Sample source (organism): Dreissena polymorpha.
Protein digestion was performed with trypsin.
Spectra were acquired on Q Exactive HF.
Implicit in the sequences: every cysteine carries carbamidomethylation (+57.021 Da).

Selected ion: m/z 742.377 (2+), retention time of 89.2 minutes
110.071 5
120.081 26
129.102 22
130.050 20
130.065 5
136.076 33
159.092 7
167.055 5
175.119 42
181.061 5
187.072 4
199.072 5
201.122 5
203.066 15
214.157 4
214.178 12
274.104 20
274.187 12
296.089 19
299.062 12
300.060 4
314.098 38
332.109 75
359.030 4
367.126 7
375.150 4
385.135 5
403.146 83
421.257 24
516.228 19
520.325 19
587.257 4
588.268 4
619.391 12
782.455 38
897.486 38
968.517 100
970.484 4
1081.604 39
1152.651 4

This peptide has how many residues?
It contains 13 residues.

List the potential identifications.
(+42.01)-SSDALADYVVFVR (99%)

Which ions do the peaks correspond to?
y8 968.517 | b4 403.146 | b3 332.109 | y1 175.119 | y9 1081.604 | y6 782.455 | y7 897.486 | b3-18 314.098 | imm(Y) 136.076 | imm(F) 120.081 | y3 421.257 | b1 130.050 | int. SDA 274.104 | b5 516.228 | y4 520.325 | int. SD 203.066 | y2 274.187 | y5 619.391 | b4-18 385.135 | b2-18 199.072 | a4 375.150 | y10 1152.651 | int. DA 187.072

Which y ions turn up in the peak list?
y1, y2, y3, y4, y5, y6, y7, y8, y9 and y10.

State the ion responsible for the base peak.
The ion observed at m/z 968.517 is y8. It represents the last 8 residues (ADYVVFVR), charge 1+.